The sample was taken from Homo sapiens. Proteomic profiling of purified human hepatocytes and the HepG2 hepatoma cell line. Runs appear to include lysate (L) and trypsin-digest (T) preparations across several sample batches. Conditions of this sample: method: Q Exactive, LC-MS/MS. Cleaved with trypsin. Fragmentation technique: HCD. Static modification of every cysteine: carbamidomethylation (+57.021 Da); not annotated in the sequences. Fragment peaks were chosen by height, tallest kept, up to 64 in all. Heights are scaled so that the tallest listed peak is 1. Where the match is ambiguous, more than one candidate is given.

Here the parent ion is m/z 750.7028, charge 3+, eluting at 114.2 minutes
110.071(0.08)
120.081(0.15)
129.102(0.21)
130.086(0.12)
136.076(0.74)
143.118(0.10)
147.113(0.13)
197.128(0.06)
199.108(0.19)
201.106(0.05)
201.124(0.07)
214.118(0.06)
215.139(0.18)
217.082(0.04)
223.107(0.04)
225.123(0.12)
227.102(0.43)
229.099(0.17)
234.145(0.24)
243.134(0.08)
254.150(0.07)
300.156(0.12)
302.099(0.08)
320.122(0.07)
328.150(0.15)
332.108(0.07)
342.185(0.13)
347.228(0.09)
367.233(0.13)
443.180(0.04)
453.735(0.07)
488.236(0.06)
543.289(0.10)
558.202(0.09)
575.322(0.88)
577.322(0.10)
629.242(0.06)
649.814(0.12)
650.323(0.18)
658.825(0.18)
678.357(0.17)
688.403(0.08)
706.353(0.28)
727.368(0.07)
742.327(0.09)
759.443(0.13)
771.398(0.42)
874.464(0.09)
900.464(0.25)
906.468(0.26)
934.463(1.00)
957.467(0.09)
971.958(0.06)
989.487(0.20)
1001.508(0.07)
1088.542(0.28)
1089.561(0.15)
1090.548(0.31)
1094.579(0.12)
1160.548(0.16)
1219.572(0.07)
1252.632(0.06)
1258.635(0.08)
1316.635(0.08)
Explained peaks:
* 147.113 = y1 +K
* 234.145 = y2 +S
* 347.228 = y3 +I
* 575.322 = y5 +PM
* 688.403 = y6 +I
* 759.443 = y7 +A
* 874.464 = y8 +D
* 989.487 = y9 +N[Deamidated]
* 1090.548 = y10 +T
* 1219.572 = y11 +E
* 1316.635 = y12 +P
* 658.825 = y12 2+
* 300.156 = b5 2+
* 771.398 = b7 +TA
* 934.463 = b8 +Y
* 1160.548 = b10 +PE
* 129.102 = y1-H2O
* 130.086 = y1-NH3
* 649.814 = y12-H2O 2+
* 201.124 = a2
* 906.468 = a8
* 199.108 = int PE-CO
* 201.106 = int PM-CO
* 217.082 = int DT
* 227.102 = int PE
* 229.099 = int PM
* 302.099 = int N[Deamidated]DA
* 328.150 = int PET
* 332.108 = int TN[Deamidated]D
* 342.185 = int IPM
* 558.202 = int PETN[Deamidated]D
* 629.242 = int PETN[Deamidated]DA
* 136.076 = immonium Y
Sequence: LDVRDTAYPETN[Deamidated]DAIPMISK
Chance of being right: 0.99
Not ruled out: none found
Mass error: -0.9 ppm; Matched intensity: 67%; Bond coverage: 13 of 19; Source protein: Structural maintenance of chromosomes protein 3 (SMC3, Q9UQE7); Precursor neutral mass: 2249.087 Da; Residues whose order the peaks leave open: L1-D5, T6-A7, P16-M17